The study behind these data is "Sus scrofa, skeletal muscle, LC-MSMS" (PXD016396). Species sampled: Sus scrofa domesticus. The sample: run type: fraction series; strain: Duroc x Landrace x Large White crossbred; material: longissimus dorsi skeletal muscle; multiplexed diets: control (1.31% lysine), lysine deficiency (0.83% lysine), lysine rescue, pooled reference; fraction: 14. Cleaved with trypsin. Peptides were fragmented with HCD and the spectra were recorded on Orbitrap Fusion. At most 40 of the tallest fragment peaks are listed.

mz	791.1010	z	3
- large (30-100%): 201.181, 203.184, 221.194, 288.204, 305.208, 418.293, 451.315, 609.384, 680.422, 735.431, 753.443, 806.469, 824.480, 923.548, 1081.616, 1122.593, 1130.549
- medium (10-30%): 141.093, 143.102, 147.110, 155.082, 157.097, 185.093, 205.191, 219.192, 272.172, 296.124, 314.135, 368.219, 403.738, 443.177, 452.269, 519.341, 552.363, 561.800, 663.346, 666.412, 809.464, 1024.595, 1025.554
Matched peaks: y1 (451.315), y2 (552.363), y3 (609.384), y4 (680.422), y5 (809.464), y8 (1122.593), y8²⁺ (561.800), b1 (418.293), b2 (519.341), b3 (666.412), b4 (753.443), b5 (824.480), b6 (923.548), b7 (1024.595), b8 (1081.616), b4-H2O (735.431), b5-H2O (806.469), GP internal (155.082), PS-CO internal (157.097), PS internal (185.093), PSE-H2O internal (296.124), PSE internal (314.135), PSEE internal (443.177)
Matches: {"(itraq8)-LTFSAVTGPAPSEEAGTK(itraq8)": "high"}
PTMs: an iTRAQ 8-plex tag on the N-terminus and an iTRAQ 8-plex tag on K18
Precursor mass error: -3.4 ppm
Bond coverage: 14 of 17
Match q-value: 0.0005
Source protein: Protein-glutamine gamma-glutamyltransferase 2 (TGM2, A0A0B8RZZ6)
Taxon: Sus scrofa
Residues whose order the peaks leave open: P9-A10, P11-E13